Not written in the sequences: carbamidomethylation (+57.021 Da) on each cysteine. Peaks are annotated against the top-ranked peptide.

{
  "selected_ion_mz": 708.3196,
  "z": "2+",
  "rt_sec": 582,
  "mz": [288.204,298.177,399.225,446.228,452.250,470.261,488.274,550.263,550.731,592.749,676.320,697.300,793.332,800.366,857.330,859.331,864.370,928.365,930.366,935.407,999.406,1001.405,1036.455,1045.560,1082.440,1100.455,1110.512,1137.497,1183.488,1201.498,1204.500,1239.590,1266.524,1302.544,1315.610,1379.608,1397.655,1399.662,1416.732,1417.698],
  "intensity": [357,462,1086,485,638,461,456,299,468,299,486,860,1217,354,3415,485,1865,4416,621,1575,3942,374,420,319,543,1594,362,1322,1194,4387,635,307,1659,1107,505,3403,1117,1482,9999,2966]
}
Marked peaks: 288.204 -> y2 +LR; 550.263 -> y4 +M(+15.99)D; 697.300 -> y5 +M(+15.99); 857.330 -> y6 +C; 928.365 -> y7 +A; 999.406 -> y8 +A; 1100.455 -> y9 +T; 550.731 -> y9++; 1201.498 -> y10 +T; 1302.544 -> y11 +T; 488.274 -> b5; 793.332 -> y6-CH4SO; 864.370 -> y7-CH4SO; 935.407 -> y8-CH4SO; 1036.455 -> y9-CH4SO; 1082.440 -> y9-H2O; 1137.497 -> y10-CH4SO; 1183.488 -> y10-H2O; 592.749 -> y10-NH3++; 298.177 -> b3-H2O; 399.225 -> b4-H2O; 470.261 -> b5-H2O; 676.320 -> prec-CH4SO++
Best hit: ITTTAACM(+15.99)M(+15.99)DLR
Estimated probability: 99%
Elemental formula: C55H98N16O21S3 | Calculated monoisotopic mass: 1414.6255 Da | Precursor mass error: -0.6 ppm | Share of listed intensity explained: 56% | Bond coverage: 9 of 11 | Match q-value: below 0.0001 | Stretches of unproven order: M9-D10, L11-R12

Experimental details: Organism of origin: Mus musculus. Cleavage enzyme: trypsin. Data were collected on timsTOF Pro.